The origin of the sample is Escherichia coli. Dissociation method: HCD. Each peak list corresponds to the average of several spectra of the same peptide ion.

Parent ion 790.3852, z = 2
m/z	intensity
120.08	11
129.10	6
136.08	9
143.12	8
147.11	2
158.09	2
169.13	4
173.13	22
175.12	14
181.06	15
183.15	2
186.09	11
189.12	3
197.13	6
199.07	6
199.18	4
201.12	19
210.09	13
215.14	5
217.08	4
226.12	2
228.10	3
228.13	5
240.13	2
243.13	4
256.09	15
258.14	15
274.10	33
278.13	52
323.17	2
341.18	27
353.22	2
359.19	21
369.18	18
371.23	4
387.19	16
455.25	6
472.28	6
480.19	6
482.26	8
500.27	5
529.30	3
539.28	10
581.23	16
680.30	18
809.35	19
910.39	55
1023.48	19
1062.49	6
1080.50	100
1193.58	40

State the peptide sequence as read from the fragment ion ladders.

For precursor m/z 790.3852 and charge 2+: neutral mass 1578.756 Da.

The y ladder begins at 19.018 (water plus a proton) and is read from the C-terminus:
y1 175.12: +156.10 = R
y2 278.13: +103.01 = C
y4 480.19: +202.06 = tentatively A + M, or C + V, or D + S, order unknown
y5 581.23: +101.04 = T
y6 680.30: +99.07 = V
y7 809.35: +129.05 = E
y8 910.39: +101.04 = T
y9 1023.48: +113.09 = L/I
y10 1080.50: +57.02 = G
y11 1193.58: +113.08 = L/I
Gap from the last y ion to MH+: 386.18 = a gap, not read here

In the b series, reading runs from the N-terminus and begins at a proton (1.007):
b2 217.08: +216.07 = tentatively D + T, or E + S, order unknown
b3 274.10: +57.02 = G
b4 387.19: +113.09 = L/I
b5 500.27: +113.08 = L/I

Putting the steps together: <gap 216.07>GLLGLTEVT<gap 202.06>CR. This is not a full sequence. Leu and Ile weigh the same, so both are written L.

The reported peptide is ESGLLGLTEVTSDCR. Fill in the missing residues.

216.07 = ES (calculated 216.075)
202.06 = SD (calculated 202.059)
The peptide's calculated mass is 1578.756 Da.

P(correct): 99%
Peaks accounted for: y10 (1080.50), y8 (910.39), y2 (278.13), y11 (1193.58), b3 (274.10), int. VT-CO (173.13), a4 (359.19), y7 (809.35), y9 (1023.48), int. VT (201.12), b4-H2O (369.18), y6 (680.30), b4 (387.19), y5 (581.23), b3-H2O (256.09), int. SGL (258.14), y1 (175.12), b6-H2O (539.28), b5-H2O (482.26), y10-H2O (1062.49), a5 (472.28), b2-H2O (199.07), int. LT-H2O (197.13), y4 (480.19), b5 (500.27), int. LT (215.14), b2 (217.08), int. SGLL (371.23), int. SGL-H2O (240.13), y1-NH3 (158.09)